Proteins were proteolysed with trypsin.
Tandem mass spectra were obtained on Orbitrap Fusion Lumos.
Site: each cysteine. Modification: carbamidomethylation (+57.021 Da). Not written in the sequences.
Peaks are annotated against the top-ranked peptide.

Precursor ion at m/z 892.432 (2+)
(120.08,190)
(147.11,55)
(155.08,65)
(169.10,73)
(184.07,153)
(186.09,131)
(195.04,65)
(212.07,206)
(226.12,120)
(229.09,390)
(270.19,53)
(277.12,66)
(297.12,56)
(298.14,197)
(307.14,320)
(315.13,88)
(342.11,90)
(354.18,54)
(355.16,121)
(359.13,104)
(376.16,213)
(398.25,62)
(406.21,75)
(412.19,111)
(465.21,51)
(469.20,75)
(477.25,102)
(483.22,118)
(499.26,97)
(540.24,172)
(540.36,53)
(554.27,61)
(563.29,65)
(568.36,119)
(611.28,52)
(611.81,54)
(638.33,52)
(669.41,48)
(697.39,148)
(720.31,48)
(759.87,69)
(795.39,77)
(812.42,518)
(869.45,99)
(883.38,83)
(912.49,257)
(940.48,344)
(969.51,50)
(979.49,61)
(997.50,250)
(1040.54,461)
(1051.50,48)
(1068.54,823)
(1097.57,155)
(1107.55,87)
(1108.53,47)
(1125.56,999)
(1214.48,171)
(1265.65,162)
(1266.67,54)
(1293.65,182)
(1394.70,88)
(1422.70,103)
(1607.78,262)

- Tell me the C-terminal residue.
  S = serine.

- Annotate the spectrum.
  1125.56: b12, 1068.54: b11, 812.42: b7, 1040.54: a11, 940.48: b9, 1607.78: b17, 912.49: a9, 997.50: b10, 298.14: int(PAE), 1293.65: b14, 1265.65: a14, 1097.57: a12, 697.39: b6, 186.09: int(QG), 355.16: int(GPAE), 226.12: int(AGP), 568.36: b5, 483.22: int(PAENA), 1422.70: b15, 869.45: b8, 499.26: b10 2+, 1394.70: a15, 315.13: int(AEN), 1107.55: b12-H2O, 795.39: b7-NH3, 169.10: int(PA), 759.87: b16-H2O 2+, 563.29: b12 2+, 155.08: int(GP), 398.25: b3, 979.49: b10-H2O, 297.12: int(AEN-H2O), 611.81: b13 2+, 270.19: b2, 540.36: a5, 638.33: b14-H2O 2+, 969.51: a10, 669.41: a6, 1108.53: b12-NH3

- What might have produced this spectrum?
  RLQGLEDGAGAGPAENAAS
Conf.: 0.99